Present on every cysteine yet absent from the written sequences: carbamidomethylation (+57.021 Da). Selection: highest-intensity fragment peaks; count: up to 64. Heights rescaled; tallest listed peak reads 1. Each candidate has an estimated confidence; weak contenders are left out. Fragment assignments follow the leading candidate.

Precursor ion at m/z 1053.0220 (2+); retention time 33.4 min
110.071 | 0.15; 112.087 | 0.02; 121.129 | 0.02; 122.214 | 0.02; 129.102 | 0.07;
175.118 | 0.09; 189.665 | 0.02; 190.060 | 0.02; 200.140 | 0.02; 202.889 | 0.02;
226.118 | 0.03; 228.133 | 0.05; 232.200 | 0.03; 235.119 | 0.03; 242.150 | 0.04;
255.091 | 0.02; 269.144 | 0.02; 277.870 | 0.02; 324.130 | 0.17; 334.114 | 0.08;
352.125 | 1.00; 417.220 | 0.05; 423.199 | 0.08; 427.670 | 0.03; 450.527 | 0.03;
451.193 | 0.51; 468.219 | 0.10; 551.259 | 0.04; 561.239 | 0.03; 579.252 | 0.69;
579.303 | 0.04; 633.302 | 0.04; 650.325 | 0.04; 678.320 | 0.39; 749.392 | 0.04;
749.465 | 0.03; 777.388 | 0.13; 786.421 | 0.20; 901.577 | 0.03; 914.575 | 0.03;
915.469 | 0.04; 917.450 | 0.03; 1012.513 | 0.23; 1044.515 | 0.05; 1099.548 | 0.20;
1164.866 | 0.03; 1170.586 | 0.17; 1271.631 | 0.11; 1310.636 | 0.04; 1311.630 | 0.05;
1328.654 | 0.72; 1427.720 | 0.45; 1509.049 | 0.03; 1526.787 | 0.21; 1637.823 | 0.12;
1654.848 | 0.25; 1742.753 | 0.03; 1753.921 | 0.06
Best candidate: unassigned

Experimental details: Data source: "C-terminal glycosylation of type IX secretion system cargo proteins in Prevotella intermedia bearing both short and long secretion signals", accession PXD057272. Organism(s): Prevotella intermedia ATCC 25611 = DSM 20706. Experimental condition: strain: ATCC 25611; medium: brain-heart infusion and tryptic soy broth with hemin, vitamin K and cysteine; time: 24 h growth. enzyme=trypsin. Acquisition instrument: Orbitrap Fusion Lumos.